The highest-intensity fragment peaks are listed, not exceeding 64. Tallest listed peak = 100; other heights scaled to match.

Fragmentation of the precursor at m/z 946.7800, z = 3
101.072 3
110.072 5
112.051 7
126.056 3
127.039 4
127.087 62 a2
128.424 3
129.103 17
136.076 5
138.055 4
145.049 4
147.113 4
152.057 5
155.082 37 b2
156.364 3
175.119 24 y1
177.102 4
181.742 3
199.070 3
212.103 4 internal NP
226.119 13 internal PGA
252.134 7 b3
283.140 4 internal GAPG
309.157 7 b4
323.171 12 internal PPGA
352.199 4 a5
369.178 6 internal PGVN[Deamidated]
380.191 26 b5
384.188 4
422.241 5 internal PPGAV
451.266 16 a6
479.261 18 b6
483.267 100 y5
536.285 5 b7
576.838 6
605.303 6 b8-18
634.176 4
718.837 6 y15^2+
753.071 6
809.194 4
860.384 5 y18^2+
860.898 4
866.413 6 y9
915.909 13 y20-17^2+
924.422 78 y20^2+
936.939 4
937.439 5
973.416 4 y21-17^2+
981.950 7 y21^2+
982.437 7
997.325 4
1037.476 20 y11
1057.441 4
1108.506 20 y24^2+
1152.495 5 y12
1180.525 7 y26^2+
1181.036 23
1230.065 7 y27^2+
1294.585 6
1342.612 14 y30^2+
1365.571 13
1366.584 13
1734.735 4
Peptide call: GPPGAVGSPGVN[Deamidated]GAPGEAGRDGNPGNDGPPGR
Reliability: firm, 99%
Modifications: deamidation on N12
Calculated mass: 2837.3077 Da
Error: +3.7 ppm
Matched intensity: 74%
Protein: Collagen alpha-2(I) chain (COL1A2, P08123)
Residues: 907-938
Organism: Homo sapiens
Residues the ladder does not order: G1-P2, P9-V11, G13-A14, P15-E17, A18-R20, G22-N23, P24-D27, G28-G31

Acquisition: Species of origin: Homo sapiens. enzyme=trypsin. Which fragmentation method? HCD.